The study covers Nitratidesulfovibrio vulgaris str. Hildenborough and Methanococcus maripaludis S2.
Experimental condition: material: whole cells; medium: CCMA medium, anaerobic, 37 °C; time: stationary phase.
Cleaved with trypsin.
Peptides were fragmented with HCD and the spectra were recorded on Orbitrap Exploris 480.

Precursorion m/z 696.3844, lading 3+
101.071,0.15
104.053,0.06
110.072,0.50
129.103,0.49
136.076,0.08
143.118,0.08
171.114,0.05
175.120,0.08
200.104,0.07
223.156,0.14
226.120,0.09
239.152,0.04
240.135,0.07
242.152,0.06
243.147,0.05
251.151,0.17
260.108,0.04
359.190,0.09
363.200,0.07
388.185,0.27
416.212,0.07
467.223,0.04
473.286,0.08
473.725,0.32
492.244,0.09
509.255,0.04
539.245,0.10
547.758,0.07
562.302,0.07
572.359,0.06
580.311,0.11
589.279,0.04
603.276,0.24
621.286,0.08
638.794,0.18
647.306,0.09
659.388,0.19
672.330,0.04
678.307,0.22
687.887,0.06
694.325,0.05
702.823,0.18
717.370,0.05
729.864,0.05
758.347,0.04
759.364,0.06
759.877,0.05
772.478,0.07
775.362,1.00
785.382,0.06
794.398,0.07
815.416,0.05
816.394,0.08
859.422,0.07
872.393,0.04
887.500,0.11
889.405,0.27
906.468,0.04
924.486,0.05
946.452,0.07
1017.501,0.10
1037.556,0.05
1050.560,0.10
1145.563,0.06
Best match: GIAQAKPGNSLYDISVAVQR - probable
Modifications: none | Molecular formula: C91H151N27O29 | Theoretical neutral mass: 2086.1171 Da | Backbone bonds with an ion: 10 of 19 | Protein's organism: Nitratidesulfovibrio vulgaris | Observed mass: 2086.131 Da | Residues whose order the peaks leave open: G1-I2, Q4-S10, A17-Q19
Labelled peaks: 659.388 is y6 | 101.071 is imm. Q | 887.500 is y8 | 1050.560 is y9 | 136.076 is imm. Y | 175.120 is y1 | 473.286 is y4 | 143.118 is a2 | 772.478 is y7 | 242.152 is b3 | 572.359 is y5 | 171.114 is b2 | 924.486 is b10
Apparently also in the isolation window: HLESLHNDMQAQLNKMQAELQKNPGEETSR [z=5] - 251.151 is b2 | 363.200 is y3 | 492.244 is y4 | 580.311 is b5 | 621.286 is y5 | 678.307 is y6 | 717.370 is b6 | 775.362 is y7 | 889.405 is y8 | 1017.501 is y9 | 1145.563 is y10